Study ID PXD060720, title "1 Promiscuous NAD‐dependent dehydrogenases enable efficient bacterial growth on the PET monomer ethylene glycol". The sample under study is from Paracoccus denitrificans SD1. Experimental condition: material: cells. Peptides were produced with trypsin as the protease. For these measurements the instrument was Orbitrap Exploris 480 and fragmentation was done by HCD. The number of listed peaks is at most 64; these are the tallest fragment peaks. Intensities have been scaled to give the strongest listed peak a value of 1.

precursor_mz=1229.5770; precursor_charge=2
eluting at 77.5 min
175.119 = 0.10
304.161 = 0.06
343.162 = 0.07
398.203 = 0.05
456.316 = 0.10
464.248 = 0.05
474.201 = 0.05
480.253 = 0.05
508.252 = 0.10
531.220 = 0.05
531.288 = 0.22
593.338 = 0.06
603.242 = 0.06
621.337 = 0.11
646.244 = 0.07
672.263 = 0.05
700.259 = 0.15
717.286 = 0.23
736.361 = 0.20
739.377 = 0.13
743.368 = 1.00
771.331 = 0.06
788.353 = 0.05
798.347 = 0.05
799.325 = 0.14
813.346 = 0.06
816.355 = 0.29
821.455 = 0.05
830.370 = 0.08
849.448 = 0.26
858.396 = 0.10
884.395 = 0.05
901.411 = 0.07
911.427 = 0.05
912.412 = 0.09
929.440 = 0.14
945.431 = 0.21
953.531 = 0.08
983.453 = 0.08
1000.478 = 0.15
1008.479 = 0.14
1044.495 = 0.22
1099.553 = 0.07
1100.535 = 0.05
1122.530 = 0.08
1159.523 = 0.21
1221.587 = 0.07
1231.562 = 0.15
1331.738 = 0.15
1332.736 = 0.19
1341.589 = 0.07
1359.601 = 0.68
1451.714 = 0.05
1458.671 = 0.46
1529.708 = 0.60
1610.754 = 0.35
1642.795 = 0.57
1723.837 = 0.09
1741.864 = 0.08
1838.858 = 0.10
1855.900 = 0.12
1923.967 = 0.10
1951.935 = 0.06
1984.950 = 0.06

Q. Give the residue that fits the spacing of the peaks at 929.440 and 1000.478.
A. Difference 71.038, in line with alanine (A) (residue mass 71.037).

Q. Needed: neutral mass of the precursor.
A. The expression (m/z − 1.00728) × 2 evaluates to 2457.139 Da.

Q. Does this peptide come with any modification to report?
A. The answer is no.

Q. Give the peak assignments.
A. {"743.368": "y6", "1359.601": "y12", "1529.708": "y14", "1642.795": "y15", "1458.671": "y13", "816.355": "b8", "717.286": "b7", "1044.495": "y9", "531.288": "y4", "945.431": "y8", "1159.523": "y10", "1000.478": "b10", "700.259": "b7-NH3", "929.440": "b9", "799.325": "b8-NH3", "1855.900": "y17", "858.396": "y7", "175.119": "y1", "1723.837": "y16-H2O", "912.412": "b9-NH3", "1741.864": "y16", "983.453": "b10-NH3", "1099.553": "b11", "1341.589": "y12-H2O", "343.162": "b4", "1984.950": "y18", "603.242": "b6", "304.161": "y2", "911.427": "b9-H2O", "798.347": "b8-H2O", "474.201": "b5"}

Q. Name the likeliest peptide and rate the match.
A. VADGMENVLAVEADVSDPDQVER
Estimated probability: 99%

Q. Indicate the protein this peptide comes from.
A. Short-chain dehydrogenase/reductase SDR (Pden_4822, A1BBI9), residues 41 to 63.

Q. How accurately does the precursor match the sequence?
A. m/z calculated: 1229.5738. Resulting error: +2.6 ppm.

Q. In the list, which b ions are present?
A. b4, b5, b6, b7, b8, b9, b10 and b11.